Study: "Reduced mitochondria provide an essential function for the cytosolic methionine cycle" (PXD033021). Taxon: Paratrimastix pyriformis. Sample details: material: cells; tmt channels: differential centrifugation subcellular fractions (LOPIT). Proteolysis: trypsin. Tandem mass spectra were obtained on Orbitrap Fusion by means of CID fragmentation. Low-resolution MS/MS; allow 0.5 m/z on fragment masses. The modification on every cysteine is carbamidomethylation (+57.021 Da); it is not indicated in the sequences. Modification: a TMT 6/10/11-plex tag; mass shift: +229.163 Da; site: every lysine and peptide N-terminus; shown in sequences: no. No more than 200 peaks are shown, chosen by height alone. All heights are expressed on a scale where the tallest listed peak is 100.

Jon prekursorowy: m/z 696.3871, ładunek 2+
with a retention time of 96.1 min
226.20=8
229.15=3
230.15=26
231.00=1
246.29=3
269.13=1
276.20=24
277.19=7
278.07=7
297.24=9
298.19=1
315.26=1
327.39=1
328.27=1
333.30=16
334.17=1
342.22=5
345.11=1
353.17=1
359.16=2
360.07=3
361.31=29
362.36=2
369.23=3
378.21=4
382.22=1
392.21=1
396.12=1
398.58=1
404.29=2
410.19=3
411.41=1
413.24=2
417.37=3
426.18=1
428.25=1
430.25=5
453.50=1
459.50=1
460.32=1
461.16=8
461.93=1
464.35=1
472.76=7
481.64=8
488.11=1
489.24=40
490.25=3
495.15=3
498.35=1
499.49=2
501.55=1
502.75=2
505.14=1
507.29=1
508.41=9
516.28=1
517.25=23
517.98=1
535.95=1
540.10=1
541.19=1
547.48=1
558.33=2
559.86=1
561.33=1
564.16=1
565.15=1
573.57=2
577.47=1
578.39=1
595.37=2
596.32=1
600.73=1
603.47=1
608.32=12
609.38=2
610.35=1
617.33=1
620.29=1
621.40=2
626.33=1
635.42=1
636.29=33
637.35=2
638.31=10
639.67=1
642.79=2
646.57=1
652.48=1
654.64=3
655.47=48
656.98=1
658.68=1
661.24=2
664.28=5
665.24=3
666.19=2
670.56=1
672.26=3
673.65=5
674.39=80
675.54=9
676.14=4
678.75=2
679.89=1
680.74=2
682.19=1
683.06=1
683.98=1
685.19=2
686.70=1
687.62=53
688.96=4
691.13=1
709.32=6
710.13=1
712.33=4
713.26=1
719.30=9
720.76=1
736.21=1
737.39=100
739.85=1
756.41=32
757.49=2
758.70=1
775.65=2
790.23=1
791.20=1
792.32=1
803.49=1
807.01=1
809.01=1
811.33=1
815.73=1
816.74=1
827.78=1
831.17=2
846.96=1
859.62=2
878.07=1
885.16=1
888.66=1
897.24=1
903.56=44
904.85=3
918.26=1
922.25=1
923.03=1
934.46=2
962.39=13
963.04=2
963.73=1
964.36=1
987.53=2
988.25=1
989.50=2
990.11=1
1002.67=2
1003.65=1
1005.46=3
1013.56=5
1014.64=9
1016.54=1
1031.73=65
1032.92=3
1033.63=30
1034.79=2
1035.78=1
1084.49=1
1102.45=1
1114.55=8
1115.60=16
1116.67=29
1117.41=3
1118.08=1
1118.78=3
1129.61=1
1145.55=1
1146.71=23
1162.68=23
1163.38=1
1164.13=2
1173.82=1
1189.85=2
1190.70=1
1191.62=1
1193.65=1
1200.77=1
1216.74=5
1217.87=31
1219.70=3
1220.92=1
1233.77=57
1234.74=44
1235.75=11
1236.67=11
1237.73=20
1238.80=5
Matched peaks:
y2	246.29
y3	359.16
y4	430.25
y5	558.33
y6	655.47
y7	756.41
y8	903.56
y9	1031.73
b1	361.31
b2	489.24
b3	636.29
b4	737.39
b6	962.39
b7	1033.63
b8	1146.71
b9	1217.87
y2-NH3	229.15
y3-NH3	342.22
y4-NH3	413.24
y6-NH3	638.31
y9-H2O	1013.56
y9-NH3	1014.64
b4-H2O	719.30
a1	333.30
a2	461.16
a3	608.32
precursor-H2O²⁺	687.62
b1+i	362.36
b2+i	490.25
b3+i	637.35
y7+i	757.49
y9+i	1032.92
b7+i	1034.79
ID: MQFTPQALAR (99%)
Molecular formula: C59[13C]4H103N16[15N]O16S
Calculated monoisotopic mass: 1390.7594 Da
Error: +0.2 ppm
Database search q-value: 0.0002
Source protein: Xenotropic and polytropic retrovirus receptor 1 (PAPYR_2052, A0ABQ8UTS3)
Organism: Paratrimastix pyriformis
Measured neutral mass: 1390.760 Da
Order taken from the database: none